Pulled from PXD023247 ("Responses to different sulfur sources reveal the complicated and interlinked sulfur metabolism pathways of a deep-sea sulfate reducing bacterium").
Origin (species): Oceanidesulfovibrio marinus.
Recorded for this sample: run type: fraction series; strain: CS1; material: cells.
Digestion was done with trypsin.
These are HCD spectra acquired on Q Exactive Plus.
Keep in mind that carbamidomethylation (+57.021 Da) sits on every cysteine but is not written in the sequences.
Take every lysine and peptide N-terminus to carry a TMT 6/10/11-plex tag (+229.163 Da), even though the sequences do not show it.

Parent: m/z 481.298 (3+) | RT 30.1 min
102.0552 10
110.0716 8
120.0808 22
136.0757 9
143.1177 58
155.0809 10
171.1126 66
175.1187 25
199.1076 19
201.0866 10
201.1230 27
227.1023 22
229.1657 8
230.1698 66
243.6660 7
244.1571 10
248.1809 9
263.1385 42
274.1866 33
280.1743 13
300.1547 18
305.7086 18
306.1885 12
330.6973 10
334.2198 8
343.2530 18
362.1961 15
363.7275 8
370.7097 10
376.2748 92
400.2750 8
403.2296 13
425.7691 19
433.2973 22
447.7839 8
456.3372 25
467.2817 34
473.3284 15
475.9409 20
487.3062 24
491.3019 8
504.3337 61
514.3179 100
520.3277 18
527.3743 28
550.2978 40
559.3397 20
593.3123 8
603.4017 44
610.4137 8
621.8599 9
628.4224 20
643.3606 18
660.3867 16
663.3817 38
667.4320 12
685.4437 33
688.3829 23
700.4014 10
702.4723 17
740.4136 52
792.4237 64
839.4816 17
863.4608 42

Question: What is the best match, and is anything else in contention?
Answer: GLNPEVVQK [98%]

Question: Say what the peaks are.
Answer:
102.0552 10 imm E
110.0716 8 ?
120.0808 22 ?
136.0757 9 ?
143.1177 58 ?
155.0809 10 ?
171.1126 66 ?
175.1187 25 ?
199.1076 19 ?
201.0866 10 ?
201.1230 27 ?
227.1023 22 ?
229.1657 8 ?
230.1698 66 tag ion
243.6660 7 ?
244.1571 10 y2-NH3 2+
248.1809 9 ?
263.1385 42 ?
274.1866 33 ?
280.1743 13 ?
300.1547 18 ?
305.7086 18 ?
306.1885 12 ?
330.6973 10 ?
334.2198 8 ?
343.2530 18 ?
362.1961 15 ?
363.7275 8 ?
370.7097 10 ?
376.2748 92 y1
400.2750 8 b2
403.2296 13 ?
425.7691 19 ?
433.2973 22 ?
447.7839 8 ?
456.3372 25 ?
467.2817 34 ?
473.3284 15 ?
475.9409 20 ?
487.3062 24 y2-NH3
491.3019 8 ?
504.3337 61 y2
514.3179 100 b3
520.3277 18 ?
527.3743 28 ?
550.2978 40 ?
559.3397 20 ?
593.3123 8 ?
603.4017 44 y3
610.4137 8 ?
621.8599 9 ?
628.4224 20 ?
643.3606 18 ?
660.3867 16 ?
663.3817 38 ?
667.4320 12 ?
685.4437 33 y4-NH3
688.3829 23 ?
700.4014 10 ?
702.4723 17 y4
740.4136 52 b5
792.4237 64 ?
839.4816 17 b6
863.4608 42 ?

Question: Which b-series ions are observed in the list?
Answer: b2, b3, b5 and b6.

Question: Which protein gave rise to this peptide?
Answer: Phosphate/phosphite/phosphonate ABC transporter substrate-binding protein (E8L03_16715, A0ABX6NL18), residues 228 to 236 (not unique: other genes encoding it, 1).